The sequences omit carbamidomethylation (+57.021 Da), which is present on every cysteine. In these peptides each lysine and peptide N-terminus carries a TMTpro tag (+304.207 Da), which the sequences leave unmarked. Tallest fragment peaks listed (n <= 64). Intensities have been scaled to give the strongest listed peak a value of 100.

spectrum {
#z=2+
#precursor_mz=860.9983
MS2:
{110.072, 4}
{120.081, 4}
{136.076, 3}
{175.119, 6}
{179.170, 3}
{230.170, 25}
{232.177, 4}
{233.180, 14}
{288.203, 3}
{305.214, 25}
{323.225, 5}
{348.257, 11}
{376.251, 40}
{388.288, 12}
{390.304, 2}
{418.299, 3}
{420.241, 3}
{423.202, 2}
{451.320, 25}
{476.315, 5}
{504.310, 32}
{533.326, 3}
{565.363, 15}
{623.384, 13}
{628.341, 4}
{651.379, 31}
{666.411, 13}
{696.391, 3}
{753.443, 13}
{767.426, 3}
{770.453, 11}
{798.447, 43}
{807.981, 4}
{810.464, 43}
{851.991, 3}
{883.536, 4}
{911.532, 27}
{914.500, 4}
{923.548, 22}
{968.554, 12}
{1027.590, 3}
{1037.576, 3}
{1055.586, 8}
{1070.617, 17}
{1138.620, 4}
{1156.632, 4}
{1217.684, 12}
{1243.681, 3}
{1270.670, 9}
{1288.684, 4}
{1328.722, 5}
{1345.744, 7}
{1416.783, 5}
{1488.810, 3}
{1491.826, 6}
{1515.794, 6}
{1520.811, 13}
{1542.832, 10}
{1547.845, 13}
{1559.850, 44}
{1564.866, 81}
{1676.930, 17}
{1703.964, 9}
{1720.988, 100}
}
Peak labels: 451.320 y(1) +K | 565.363 y(2) +N | 666.411 y(3) +T | 753.443 y(4) +S | 810.464 y(5) +G | 923.548 y(6) +L | 1070.617 y(7) +F | 1217.684 y(8) +F | 1345.744 y(9) +Q | 376.251 b(1) +A | 504.310 b(2) +Q | 651.379 b(3) +F | 798.447 b(4) +F | 911.532 b(5) +L | 968.554 b(6) +G | 1055.586 b(7) +S | 1156.632 b(8) +T | 1270.670 b(9) +N | 1328.722 y(9)-17 | 1037.576 b(7)-18 | 1138.620 b(8)-18 | 348.257 a(1) | 476.315 a(2) | 623.384 a(3) | 770.453 a(4) | 883.536 a(5) | 1027.590 a(7) | 851.991 parent-18(2+) | 1720.988 parent | 423.202 internal-QFF | 120.081 immonium F | 305.214 whole tag
Peptide call: AQFFLGSTNK
P(correct): 0.99
Could also be: n/a
Calculated mass: 1719.9805 Da
Matched intensity: 64%
Protein: Armadillo repeat-containing protein 1 (ARMC1, A0A9F2NW12)
Protein positions: 128-137
Organism: Python bivittatus
Measured neutral mass: 1719.982 Da

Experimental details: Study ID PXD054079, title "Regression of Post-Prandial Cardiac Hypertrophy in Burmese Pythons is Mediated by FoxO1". Organism(s): Python bivittatus. The sample: material: heart ventricle tissue; mixed: pooled feeding timepoints (TMT multiplex). The protease here was trypsin. The instrument in this experiment was Q Exactive HF-X. Multiply charged fragments may be listed at their singly charged m/z, since the data were charge-deconvoluted.